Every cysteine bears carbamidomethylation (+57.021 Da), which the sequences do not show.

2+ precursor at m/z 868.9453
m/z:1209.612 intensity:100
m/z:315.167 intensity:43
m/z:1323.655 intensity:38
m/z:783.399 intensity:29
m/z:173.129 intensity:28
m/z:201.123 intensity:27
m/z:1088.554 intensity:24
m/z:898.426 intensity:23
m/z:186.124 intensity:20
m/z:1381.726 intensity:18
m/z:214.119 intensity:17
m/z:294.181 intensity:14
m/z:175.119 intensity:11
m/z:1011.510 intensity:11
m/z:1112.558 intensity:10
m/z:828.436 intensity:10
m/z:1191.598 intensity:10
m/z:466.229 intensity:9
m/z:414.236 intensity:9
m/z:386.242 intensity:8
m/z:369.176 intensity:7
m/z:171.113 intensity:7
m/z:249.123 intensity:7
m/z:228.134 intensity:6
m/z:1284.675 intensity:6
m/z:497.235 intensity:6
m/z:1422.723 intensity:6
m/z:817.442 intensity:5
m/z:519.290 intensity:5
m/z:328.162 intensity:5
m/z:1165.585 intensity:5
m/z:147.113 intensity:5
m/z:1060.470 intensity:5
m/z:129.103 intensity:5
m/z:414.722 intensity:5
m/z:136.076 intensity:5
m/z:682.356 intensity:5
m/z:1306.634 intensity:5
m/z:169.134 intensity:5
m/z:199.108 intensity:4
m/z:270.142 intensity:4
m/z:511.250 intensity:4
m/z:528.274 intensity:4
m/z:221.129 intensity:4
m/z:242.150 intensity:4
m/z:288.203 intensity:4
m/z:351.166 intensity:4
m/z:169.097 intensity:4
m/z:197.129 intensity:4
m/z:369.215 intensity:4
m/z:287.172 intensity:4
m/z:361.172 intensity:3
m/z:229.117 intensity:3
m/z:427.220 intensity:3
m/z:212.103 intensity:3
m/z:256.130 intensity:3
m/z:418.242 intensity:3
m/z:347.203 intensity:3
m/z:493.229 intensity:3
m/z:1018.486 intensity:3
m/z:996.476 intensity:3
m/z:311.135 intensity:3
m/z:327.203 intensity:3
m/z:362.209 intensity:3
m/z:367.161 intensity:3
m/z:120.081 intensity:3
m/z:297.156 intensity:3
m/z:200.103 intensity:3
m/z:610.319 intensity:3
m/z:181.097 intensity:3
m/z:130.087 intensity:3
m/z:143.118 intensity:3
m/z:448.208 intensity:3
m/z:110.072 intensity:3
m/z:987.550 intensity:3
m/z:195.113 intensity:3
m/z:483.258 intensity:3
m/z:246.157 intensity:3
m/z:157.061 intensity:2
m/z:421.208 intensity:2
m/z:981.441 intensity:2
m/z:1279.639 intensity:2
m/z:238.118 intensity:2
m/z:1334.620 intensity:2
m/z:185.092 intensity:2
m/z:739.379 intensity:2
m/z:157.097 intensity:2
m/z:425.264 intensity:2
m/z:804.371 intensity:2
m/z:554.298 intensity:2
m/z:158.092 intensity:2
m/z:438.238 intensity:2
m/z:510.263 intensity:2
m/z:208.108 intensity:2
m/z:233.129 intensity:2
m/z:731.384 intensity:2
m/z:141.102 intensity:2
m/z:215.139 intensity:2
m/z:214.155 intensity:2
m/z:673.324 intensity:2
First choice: SLNVNPTIDTYTATAR, 99%
PTMs: none; Molecular formula: C74H121N21O27; Monoisotopic mass: 1735.8741 Da; Precursor mass error: +1.1 ppm; Intensity explained: 66%; Bond coverage: 14 of 15; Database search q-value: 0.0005; Observed mass: 1735.876 Da
Fragment matches: 136.076 immonium Y, 158.092 y1-17, 171.113 PT-28 internal, 173.129 a2, 175.119 y1, 181.097 PT-18 internal, 186.124 NV-28 internal, 197.129 TI-18 internal, 199.108 PT internal, 201.123 b2, 212.103 NP internal, 214.119 NV internal, 215.139 TI internal, 228.134 LN internal, 229.117 ID internal, 246.157 y2, 287.172 a3, 297.156 b3-18, 315.167 b3, 327.203 LNV internal, 328.162 NVN internal, 347.203 y3, 386.242 a4, 414.236 b4, 418.242 y4, 427.220 PTID internal, 493.229 IDTY internal, 510.263 b5-18, 511.250 b5-17, 519.290 y5, 528.274 b5, 682.356 y6, 783.399 y7, 898.426 y8, 1011.510 y9, 1112.558 y10, 1191.598 y11-18, 1209.612 y11, 1306.634 y12-17, 1323.655 y12, 1422.723 y13

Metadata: Species listed for the study: Spodoptera frugiperda and Trichoplusia ni. Recorded for this sample: strain: Sf21; material: cells; extract: tryptic peptides, high pH reversed-phase prefractionated; method: MaxQuant Andromeda peak list, HCD FTMS. Proteins were cut into peptides with trypsin. Note that fragments of known charge are reported as if singly charged.